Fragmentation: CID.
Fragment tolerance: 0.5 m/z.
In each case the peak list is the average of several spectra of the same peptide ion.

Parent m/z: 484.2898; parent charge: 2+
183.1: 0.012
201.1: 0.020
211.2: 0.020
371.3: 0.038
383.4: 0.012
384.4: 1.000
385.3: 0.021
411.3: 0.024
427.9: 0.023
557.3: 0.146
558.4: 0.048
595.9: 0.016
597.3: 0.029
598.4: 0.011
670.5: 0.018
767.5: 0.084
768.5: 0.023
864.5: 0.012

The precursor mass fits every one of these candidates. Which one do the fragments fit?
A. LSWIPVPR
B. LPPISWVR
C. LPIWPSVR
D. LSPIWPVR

Option D.

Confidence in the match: 99%
What each peak is:
y3	371.3
y4	557.3
y6	767.5
y6(2+)	384.4
y7(2+)	427.9
b4	411.3
b5	597.3
b2-H2O	183.1
y4 13C	558.4
b5 13C	598.4
y6 13C	768.5